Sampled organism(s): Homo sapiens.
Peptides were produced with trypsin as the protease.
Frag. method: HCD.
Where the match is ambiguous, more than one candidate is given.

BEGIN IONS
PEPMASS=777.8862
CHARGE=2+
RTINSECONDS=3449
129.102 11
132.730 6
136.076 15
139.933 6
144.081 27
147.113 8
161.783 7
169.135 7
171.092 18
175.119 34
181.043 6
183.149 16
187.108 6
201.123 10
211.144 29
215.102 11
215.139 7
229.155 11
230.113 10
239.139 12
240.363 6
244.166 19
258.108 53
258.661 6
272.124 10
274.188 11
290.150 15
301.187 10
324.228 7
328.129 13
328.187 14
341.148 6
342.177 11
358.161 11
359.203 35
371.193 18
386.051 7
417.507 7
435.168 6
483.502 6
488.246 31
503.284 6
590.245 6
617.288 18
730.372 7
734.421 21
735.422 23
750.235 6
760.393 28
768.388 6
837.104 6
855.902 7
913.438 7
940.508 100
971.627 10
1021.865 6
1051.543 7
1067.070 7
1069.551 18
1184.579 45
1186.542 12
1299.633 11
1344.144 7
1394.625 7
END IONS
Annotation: 175.119 y_1 +R; 359.203 y_3 +PS; 488.246 y_4 +E; 617.288 y_5 +E; 730.372 y_6 +I; 940.508 y_8 +PI; 1069.551 y_9 +E; 1184.579 y_10 +D; 258.108 b_2 +[Carbamyl]-DV; 371.193 b_3 +I; 342.177 y_3-NH3; 1051.543 y_9-H2O; 230.113 a_2; 183.149 int(PI-CO); 211.144 int(PI); 324.228 int(PII); 328.187 int(VID); 358.161 int(IDE)
What it could be: {"[Carbamyl]-DVIDEPIIEEPSR": "firm, 99%"}
Elemental formula: C66H107N17O26; Calculated monoisotopic mass: 1553.7573 Da; Explained intensity: 50%; Bonds covered: 9 of 12; Protein: Double-strand-break repair protein rad21 homolog (RAD21, O60216); Location: 438-450; Precursor neutral mass: 1553.758 Da